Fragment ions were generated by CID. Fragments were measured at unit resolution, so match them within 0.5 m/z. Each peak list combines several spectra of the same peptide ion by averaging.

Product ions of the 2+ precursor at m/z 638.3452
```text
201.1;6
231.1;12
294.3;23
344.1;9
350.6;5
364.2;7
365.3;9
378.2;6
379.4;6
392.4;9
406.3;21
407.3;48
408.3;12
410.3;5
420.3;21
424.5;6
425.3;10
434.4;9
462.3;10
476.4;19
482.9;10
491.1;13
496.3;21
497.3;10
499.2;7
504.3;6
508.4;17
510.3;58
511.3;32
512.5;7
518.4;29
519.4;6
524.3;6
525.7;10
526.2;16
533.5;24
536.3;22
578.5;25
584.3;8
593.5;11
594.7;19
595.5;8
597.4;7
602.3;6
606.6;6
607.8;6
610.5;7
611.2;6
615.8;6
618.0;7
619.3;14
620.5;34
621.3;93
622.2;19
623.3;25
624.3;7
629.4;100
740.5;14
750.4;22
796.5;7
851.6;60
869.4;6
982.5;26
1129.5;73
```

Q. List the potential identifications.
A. Q[Gln->pyro-Glu]LAETITEIFK
Posterior probability: 99%

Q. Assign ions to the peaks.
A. y2 at 294.3, y3 at 407.3, y3 13C at 408.3, b4 at 425.3, b5 at 526.2, y4 at 536.3, y5-H2O at 619.3, b6-H2O at 621.3, b6-H2O 13C at 622.2, p-H2O²⁺ at 629.4, b7 at 740.5, y6 at 750.4, y7 at 851.6, b8 at 869.4, b9 at 982.5, b10 at 1129.5

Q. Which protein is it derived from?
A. Uncharacterized protein PB1A10.16, mitochondrial (SPAPB1A10.16, P0CAN9), residues 111 to 121.

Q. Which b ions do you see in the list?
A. b4, b5, b7, b8, b9 and b10.